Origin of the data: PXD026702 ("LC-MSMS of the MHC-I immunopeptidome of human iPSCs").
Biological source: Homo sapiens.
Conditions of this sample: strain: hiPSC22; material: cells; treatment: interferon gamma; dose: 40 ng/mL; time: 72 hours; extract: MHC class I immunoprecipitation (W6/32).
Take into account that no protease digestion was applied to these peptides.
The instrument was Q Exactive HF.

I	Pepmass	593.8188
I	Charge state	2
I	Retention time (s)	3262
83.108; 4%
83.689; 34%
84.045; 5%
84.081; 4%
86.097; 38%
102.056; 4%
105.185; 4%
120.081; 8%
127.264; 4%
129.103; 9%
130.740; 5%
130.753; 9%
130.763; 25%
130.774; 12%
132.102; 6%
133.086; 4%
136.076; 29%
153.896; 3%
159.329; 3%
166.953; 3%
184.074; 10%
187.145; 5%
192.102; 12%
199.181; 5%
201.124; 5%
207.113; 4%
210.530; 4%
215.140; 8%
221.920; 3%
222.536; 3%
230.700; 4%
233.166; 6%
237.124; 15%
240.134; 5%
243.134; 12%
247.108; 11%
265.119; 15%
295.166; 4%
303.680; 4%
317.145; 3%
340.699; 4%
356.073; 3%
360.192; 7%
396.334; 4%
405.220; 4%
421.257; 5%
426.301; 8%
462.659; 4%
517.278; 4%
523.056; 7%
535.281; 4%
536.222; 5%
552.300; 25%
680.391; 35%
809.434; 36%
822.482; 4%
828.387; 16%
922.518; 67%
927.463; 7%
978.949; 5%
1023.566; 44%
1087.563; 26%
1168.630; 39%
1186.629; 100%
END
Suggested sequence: YTLEKMFRV
Match confidence: 99%
Mods: none
Elemental formula: C55H87N13O14S
Calculated mass: 1185.6216 Da
Error: +1.2 ppm
Explained intensity: 60%
Bonds covered: 7 of 8
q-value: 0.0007
Species: Homo sapiens
Order not fixed by the main ion series: F7-R8
Labelled peaks: 84.045: imm. E-H2O, 84.081: imm. K-NH3, 86.097: imm. L/I, 102.056: imm. E, 120.081: imm. F, 136.076: imm. Y, 187.145: int. TL-CO, 215.140: int. TL, 237.124: a2, 243.134: int. LE, 247.108: b2-H2O, 265.119: b2, 340.699: y5++, 360.192: b3-H2O, 405.220: y6++, 421.257: y3, 535.281: b8++, 552.300: y4, 680.391: y5, 809.434: y6, 922.518: y7, 1023.566: y8, 1186.629: parent